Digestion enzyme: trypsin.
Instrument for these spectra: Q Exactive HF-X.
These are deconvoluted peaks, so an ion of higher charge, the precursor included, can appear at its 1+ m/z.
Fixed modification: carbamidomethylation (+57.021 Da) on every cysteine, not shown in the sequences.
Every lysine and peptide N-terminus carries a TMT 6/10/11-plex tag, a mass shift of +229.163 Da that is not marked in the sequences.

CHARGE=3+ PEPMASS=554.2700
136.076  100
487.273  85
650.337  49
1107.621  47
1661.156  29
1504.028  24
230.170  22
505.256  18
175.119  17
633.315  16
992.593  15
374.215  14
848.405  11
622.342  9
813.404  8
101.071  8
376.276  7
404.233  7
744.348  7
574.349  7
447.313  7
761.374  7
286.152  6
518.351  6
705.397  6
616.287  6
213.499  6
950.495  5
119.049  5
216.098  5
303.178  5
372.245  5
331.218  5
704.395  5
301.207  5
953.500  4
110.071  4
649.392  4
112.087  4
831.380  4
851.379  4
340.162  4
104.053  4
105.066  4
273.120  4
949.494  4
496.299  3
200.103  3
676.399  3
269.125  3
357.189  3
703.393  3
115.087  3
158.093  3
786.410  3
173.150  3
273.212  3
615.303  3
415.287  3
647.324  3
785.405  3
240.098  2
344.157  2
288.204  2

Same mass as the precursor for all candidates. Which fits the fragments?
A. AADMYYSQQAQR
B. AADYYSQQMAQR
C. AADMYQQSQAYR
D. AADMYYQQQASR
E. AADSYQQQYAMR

B. Matched b and y ions per candidate: 6 for A, 12 for B, 4 for C, 4 for D and 4 for E.

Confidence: near certain
Peak identities: 175.12 -> y1+ | 303.18 -> y2+ | 374.22 -> y3+ | 505.26 -> y4+ | 633.32 -> y5+ | 761.37 -> y6+ | 848.41 -> y7+ | 301.21 -> b1+ | 372.25 -> b2+ | 487.27 -> b3+ | 650.34 -> b4+ | 813.40 -> b5+ | 158.09 -> y1-NH3+ | 286.15 -> y2-NH3+ | 357.19 -> y3-NH3+ | 616.29 -> y5-NH3+ | 744.35 -> y6-NH3+ | 831.38 -> y7-NH3+ | 273.21 -> a1+ | 622.34 -> a4+ | 785.41 -> a5+ | 200.10 -> int AQ | 216.10 -> int SQ | 344.16 -> int SQQ | 101.07 -> imm. Q | 104.05 -> imm. M | 112.09 -> imm. R-NH3 | 136.08 -> imm. Y | 230.17 -> intact tag